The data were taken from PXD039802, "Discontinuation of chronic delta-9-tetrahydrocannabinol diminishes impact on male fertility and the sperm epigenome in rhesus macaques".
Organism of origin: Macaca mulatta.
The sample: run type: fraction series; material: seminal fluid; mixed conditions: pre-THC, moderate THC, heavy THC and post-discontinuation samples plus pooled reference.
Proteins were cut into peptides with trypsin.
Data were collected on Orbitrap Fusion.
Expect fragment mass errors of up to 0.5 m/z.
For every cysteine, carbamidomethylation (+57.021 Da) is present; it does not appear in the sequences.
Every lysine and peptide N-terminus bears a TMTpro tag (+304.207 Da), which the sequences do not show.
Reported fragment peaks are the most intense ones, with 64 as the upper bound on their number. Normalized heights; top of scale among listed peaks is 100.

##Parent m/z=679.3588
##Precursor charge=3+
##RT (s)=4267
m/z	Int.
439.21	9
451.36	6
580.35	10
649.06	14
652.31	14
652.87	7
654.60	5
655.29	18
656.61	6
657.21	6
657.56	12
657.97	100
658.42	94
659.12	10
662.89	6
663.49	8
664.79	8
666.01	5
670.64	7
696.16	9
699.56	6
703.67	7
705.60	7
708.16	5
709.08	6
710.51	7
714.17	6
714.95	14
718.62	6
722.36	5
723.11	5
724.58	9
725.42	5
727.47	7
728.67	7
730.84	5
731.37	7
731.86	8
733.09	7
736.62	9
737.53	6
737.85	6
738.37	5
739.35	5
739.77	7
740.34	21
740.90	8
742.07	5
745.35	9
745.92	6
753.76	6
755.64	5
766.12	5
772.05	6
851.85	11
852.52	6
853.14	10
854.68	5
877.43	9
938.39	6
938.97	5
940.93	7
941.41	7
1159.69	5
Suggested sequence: LGM(ox)FNIYHCEK
Reliability: strong, 90%
Mods: oxidation on M3 | Precursor error: +1.4 ppm | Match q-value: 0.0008 | Precursor neutral mass: 2035.055 Da | Order taken from the database: L1-Y7
What each peak is: 439.21 [y4²⁺], 451.36 [y1], 580.35 [y2], 649.06 [b8²⁺], 722.36 [y3-H2O], 740.34 [y3], 877.43 [y4], 1159.69 [b7]